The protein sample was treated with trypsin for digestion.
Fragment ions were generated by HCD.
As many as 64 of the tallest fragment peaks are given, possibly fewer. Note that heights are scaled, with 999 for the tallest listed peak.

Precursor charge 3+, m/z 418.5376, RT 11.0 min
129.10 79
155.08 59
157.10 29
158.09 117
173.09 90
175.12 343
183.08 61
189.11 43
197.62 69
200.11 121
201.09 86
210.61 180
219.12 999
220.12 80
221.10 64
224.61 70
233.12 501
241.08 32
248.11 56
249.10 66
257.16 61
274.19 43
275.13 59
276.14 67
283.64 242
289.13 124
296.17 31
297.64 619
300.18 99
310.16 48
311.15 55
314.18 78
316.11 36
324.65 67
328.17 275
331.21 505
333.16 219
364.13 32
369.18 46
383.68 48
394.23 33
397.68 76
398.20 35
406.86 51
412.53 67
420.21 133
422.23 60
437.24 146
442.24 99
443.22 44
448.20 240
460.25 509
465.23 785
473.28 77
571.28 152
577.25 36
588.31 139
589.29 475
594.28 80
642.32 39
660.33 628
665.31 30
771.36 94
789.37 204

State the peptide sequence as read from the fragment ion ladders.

The neutral mass calculated from the precursor m/z 418.5376 and charge 3+ is 1252.591 Da.

y series, read from the C-terminus, starting from water plus a proton (19.018):
y1 175.12: +156.10 = R
y2 274.19: +99.07 = V
y3 331.21: +57.02 = G
y4 460.25: +129.04 = E
y5 589.29: +129.04 = E
y6 660.33: +71.04 = A
y7 789.37: +129.04 = E
From the end of the y ladder to the whole peptide (MH+): 464.23 = a gap (residues unknown)

For the b series, read from the N-terminus and start from a proton (1.007):
b? 200.11: +199.10 = a gap (could be A + Q, in either order)
b? 328.17: +128.06 = Q
b? 465.23: +137.06 = H
b? 594.28: +129.05 = E
b? 665.31: +71.03 = A

Partial sequence: [199.10 Da]QHEAEEGVR.

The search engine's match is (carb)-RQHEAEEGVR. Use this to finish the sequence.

- (carb)-R: calculated 199.107, observed 199.10
The peptide's calculated mass is 1252.591 Da.

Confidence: 99%
Interpreted peaks: y1 (175.12); y2 (274.19); y3 (331.21); y4 (460.25); y5 (589.29); y6 (660.33); y7 (789.37); b1 (200.11); b2 (328.17); b3 (465.23); b3++ (233.12); b4 (594.28); b4++ (297.64); b5 (665.31); b5++ (333.16); b6++ (397.68); y1-NH3 (158.09); y2-NH3 (257.16); y3-NH3 (314.18); y4-H2O (442.24); y4-NH3 (443.22); y5-H2O (571.28); y6-H2O (642.32); y7-H2O (771.36); b2-NH3 (311.15); b3-NH3 (448.20); b3-NH3++ (224.61); b4-NH3 (577.25); b4-NH3++ (289.13); b5-NH3++ (324.65); a2 (300.18); a3 (437.24); parent-H2O+++ (412.53); internal-GV-CO (129.10); internal-GV (157.10); internal-EA-CO (173.09); internal-EA-H2O (183.08); internal-EA (201.09); internal-EEG (316.11)